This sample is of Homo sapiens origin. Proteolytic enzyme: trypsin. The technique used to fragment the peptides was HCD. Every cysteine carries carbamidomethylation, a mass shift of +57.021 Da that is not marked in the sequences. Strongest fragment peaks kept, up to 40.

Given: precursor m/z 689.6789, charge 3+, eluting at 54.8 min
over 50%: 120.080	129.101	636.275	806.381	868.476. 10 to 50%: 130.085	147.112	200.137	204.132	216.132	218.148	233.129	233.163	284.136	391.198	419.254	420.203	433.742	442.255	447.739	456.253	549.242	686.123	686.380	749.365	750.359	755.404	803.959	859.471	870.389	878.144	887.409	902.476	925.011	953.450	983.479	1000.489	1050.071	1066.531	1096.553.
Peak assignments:
147.11 y1 +K
218.15 y2 +A
420.20 y4 +SD
549.24 y5 +E
636.28 y6 +S
749.37 y7 +L
806.38 y8 +G
953.45 y9 +F
1066.53 y10 +L
887.41 b9
1000.49 b10 +L
129.10 y1-18
130.09 y1-17
200.14 y2-18
870.39 b9-17
983.48 b10-17
1096.55 b11-17
120.08 Imm-F
Match: GPYDVANLGLLFGLSESDAK with an M+1 precursor, fair / GPYDVAN(+0.98)LGLLFGLSESDAK, speculative
The 1 Da shift has two readings: isotope or deamidation.
Protein match: Ribonuclease P protein subunit p30 (RPP30, P78346)
Location: 199-218